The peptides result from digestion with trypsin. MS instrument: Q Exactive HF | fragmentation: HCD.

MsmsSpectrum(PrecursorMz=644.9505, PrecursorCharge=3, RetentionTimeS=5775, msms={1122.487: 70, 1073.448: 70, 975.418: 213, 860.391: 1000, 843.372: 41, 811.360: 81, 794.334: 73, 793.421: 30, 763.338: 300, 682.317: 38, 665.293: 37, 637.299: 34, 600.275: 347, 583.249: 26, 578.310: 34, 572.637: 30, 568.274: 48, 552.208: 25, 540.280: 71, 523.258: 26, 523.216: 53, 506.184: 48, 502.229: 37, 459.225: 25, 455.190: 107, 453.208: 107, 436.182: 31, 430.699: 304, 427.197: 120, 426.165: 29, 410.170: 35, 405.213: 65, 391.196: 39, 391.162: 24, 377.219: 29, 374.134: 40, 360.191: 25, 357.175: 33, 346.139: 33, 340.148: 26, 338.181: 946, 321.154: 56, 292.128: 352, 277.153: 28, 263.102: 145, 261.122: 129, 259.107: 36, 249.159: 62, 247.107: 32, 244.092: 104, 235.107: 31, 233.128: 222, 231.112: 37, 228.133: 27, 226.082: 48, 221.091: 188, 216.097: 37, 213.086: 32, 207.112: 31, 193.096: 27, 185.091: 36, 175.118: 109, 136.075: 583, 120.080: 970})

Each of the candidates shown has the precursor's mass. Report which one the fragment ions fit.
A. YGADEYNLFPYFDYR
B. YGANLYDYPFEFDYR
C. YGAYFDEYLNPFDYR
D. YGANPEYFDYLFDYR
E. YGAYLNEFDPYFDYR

Answer: E
Matches (b and y ions) = 10 for A, 7 for B, 9 for C, 6 for D and 16 for E.

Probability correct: 0.99
Annotated peaks:
860.391 y6
120.080 imm F
338.181 y2
136.075 imm Y
292.128 b3
600.275 y4
430.699 y6²⁺
763.338 y5
233.128 internal PY-CO
975.418 y7
221.091 b2
263.102 internal FD
261.122 internal PY
427.197 a4
175.118 y1
453.208 y3
455.190 b4
244.092 internal NE
811.360 b7
794.334 b7-NH3
540.280 a5
1073.448 b9
1122.487 y8
405.213 internal GAYL
249.159 internal YL-CO
321.154 y2-NH3
523.216 internal FDPY
568.274 b5
506.184 internal NEFD
226.082 internal NE-H2O
843.372 y6-NH3
391.196 internal YLN
682.317 b6
665.293 b6-NH3
216.097 internal NE-CO
185.091 internal DP-CO
357.175 internal LNE
213.086 internal DP
436.182 y3-NH3
207.112 internal AY-CO
235.107 internal AY
426.165 internal YFD
277.153 internal YL
228.133 internal LN
193.096 a2
583.249 y4-NH3
391.162 internal NEF